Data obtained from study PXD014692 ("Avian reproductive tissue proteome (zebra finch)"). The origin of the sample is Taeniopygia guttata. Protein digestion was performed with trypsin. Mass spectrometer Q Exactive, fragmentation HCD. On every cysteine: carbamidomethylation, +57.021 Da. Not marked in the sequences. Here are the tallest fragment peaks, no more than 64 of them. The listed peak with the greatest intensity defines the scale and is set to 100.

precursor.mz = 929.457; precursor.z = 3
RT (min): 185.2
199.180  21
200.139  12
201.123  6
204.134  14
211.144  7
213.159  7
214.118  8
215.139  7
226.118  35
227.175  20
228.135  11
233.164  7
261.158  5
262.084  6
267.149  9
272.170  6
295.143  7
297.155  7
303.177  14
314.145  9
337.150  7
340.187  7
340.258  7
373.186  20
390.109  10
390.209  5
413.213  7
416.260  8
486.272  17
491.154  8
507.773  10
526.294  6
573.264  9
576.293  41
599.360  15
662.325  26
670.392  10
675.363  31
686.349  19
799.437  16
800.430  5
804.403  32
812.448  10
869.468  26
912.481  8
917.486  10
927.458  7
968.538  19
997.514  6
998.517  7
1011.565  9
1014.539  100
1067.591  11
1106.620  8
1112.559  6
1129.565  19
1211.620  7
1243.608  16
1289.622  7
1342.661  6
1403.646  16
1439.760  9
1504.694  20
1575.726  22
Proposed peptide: AEPQFLLAQNVATCNDPLEVCLQR (0.99)
Modifications: only the fixed ones | Formula: C119H192N34O39S2 | Matched intensity: 68% | Backbone bonds with an ion: 17 of 23 | Protein: Bleomycin hydrolase (BLMH, A0A674GHQ2) | Protein's organism: Taeniopygia guttata | Stretches of unproven order: A1-F5, A8-Q9, Q23-R24
Fragment ions:
1014.539: y8
576.293: y4
226.118: int(PQ)
804.403: y6
675.363: y5
1575.726: y13
199.180: int(LL-CO)
1504.694: y12
227.175: int(LL)
373.186: int(PQF)
1129.565: y9
686.349: b6
486.272: int(PQFL)
1403.646: y11
1243.608: y10
799.437: b7
303.177: y2
507.773: y8++
670.392: int(PQFLLA)
390.109: int(CND)
917.486: y7
573.264: b5
314.145: int(AQN)
214.118: int(NV)
491.154: int(TCND)
416.260: y3
340.187: int(PLE)
211.144: int(PL)
413.213: int(AQNV)
998.517: b9
233.164: int(FL-CO)
997.514: y8-NH3
1112.559: b10
262.084: int(TC)
261.158: int(FL)